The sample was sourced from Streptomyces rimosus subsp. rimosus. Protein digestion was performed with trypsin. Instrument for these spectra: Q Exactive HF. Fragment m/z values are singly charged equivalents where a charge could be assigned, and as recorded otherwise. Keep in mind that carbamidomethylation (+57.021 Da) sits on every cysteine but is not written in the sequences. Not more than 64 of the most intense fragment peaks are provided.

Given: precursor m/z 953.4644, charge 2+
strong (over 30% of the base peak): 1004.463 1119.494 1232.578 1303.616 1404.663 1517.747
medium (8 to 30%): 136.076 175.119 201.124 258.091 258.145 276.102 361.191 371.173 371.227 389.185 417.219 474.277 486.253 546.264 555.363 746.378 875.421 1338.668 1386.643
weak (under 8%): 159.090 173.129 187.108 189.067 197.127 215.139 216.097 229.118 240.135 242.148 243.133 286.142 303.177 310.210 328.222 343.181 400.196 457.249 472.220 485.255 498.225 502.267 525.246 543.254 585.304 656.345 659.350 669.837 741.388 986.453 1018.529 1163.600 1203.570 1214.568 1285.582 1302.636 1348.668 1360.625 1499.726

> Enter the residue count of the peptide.
The peptide has 17 residues.

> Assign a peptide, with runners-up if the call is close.
MGSLLTALDEESLENQR
Match confidence: very high

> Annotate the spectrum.
173.129 is SL-28 internal | 175.119 is y1 | 189.067 is b2 | 197.127 is LT-18 internal | 201.124 is SL internal | 215.139 is LT internal | 229.118 is LD internal | 240.135 is GSL-18 internal | 243.133 is LE internal | 258.091 is b3-18 | 258.145 is GSL internal | 276.102 is b3 | 303.177 is y2 | 310.210 is LLT-18 internal | 328.222 is LLT internal | 361.191 is a4 | 371.173 is b4-18 | 371.227 is GSLL internal | 389.185 is b4 | 400.196 is y3-17 | 417.219 is y3 | 474.277 is a5 | 502.267 is b5 | 546.264 is y4 | 585.304 is b6-18 | 656.345 is b7-18 | 659.350 is y5 | 746.378 is y6 | 875.421 is y7 | 986.453 is y8-18 | 1004.463 is y8 | 1119.494 is y9 | 1214.568 is y10-18 | 1232.578 is y10 | 1303.616 is y11 | 1386.643 is y12-18 | 1404.663 is y12 | 1499.726 is y13-18 | 1517.747 is y13

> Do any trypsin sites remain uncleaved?
Zero.

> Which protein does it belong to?
Protease 3 (ptrA1, A0ABY3YYB7), residues 122 to 138.

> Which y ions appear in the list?
y1, y2, y3, y4, y5, y6, y7, y8, y9, y10, y11, y12 and y13.